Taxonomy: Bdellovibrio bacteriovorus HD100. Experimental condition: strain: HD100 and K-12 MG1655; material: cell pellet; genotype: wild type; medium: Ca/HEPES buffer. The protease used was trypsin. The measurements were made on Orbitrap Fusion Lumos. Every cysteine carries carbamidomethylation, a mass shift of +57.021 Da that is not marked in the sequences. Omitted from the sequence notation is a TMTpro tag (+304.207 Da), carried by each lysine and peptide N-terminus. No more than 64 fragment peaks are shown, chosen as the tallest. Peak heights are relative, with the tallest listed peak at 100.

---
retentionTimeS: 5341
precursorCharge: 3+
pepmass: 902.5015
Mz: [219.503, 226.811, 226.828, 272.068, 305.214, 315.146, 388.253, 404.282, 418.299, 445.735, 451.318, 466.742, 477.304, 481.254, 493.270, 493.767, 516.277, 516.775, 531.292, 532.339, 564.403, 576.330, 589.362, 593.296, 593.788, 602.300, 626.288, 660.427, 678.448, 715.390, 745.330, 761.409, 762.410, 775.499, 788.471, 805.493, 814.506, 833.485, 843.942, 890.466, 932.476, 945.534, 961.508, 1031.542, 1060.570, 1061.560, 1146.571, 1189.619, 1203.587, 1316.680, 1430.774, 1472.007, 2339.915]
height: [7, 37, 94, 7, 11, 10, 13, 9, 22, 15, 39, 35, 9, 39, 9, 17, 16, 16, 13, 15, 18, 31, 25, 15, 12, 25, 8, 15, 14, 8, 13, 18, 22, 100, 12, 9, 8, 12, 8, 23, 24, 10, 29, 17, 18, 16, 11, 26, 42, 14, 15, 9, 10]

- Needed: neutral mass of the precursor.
  The m/z less the proton mass (1.00728), all multiplied by 3, is 2704.483 Da.

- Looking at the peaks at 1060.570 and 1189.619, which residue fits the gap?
  They sit 129.049 apart, and that matches glutamate (E) (residue mass 129.043).

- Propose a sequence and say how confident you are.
  DGVWQAVEIQSWNIPNIK (very high)

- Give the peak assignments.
  305.214 = whole tag; 388.253 = y4++; 451.318 = y1+; 564.403 = y2+; 576.330 = b3+; 678.448 = y3+; 762.410 = b4+; 775.499 = y4+; 890.466 = b5+; 961.508 = b6+; 1060.570 = b7+; 1189.619 = b8+; 1430.774 = b10+

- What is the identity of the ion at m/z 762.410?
  m/z 762.410 corresponds to b4+, i.e. the first 4 residues (DGVW), charge 1+.

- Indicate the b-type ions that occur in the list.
  b3, b4, b5, b6, b7, b8 and b10.

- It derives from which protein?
  Uncharacterized protein (Bd0991, Q6MP73), residues 115 to 132.

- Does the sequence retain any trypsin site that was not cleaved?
  Zero missed sites.